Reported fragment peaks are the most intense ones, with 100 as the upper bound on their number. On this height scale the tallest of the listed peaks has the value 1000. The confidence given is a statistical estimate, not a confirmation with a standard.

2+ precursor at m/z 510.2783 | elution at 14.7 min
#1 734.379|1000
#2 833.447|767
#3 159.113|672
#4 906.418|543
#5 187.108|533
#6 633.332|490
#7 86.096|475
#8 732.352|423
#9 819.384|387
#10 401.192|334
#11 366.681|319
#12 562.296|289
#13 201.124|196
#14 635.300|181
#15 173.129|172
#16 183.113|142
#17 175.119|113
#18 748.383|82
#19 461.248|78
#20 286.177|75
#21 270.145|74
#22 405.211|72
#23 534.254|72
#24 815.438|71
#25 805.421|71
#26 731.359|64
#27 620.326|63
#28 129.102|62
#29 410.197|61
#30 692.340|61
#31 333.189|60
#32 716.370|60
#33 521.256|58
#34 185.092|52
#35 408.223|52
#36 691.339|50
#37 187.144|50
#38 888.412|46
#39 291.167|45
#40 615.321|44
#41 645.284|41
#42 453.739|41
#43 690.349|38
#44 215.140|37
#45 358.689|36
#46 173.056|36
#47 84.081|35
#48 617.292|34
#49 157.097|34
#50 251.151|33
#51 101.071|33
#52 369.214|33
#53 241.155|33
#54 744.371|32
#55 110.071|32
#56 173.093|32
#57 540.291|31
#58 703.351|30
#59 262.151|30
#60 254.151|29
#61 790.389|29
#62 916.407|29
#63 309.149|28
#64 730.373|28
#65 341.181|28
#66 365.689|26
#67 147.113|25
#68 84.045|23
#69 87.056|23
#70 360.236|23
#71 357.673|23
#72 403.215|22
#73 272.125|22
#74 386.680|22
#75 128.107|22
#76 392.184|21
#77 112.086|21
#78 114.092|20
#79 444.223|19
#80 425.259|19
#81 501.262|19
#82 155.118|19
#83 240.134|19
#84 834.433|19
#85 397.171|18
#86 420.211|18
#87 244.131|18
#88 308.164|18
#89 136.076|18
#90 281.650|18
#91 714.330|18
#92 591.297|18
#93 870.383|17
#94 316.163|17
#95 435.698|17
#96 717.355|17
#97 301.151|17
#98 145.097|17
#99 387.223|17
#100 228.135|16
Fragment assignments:
imm(Q-NH3)	84.045
imm(Q)	101.071
imm(R-NH3)	112.086
int(TA-CO)	145.097
a2	159.113
int(TA)	173.093
int(VT-CO)	173.129
y1	175.119
int(VT-H2O)	183.113
b2	187.108
int(VT)	201.124
y2	262.151
y5^2	281.650
b3	286.177
int(ATQ)	301.151
y6-H2O^2	308.164
y3-NH3	316.163
y3	333.189
y7-H2O^2	358.689
b4-H2O	369.214
b4	387.223
y8-H2O^2	408.223
y4-NH3	444.223
y4	461.248
y5	562.296
y6-H2O	615.321
y6	633.332
y7-H2O	716.370
y7-NH3	717.355
y7	734.379
y8-H2O	815.438
y8	833.447
ID: SVVTATQASR (prob. 0.99)
PTMs: none; Monoisotopic mass: 1018.5407 Da; Explained intensity: 52%; Bond coverage: 8 of 9; Taxon: Toxoplasma gondii; Residues whose order the peaks leave open: S1-V2

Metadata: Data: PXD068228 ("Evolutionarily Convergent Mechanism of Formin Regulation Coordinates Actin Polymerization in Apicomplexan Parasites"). The biological source of the sample is Toxoplasma gondii ME49. Recorded for this sample: strain: ME49; extract: in-gel tryptic digest. The peptides come from proteins digested with trypsin. The spectra were recorded on Orbitrap Eclipse.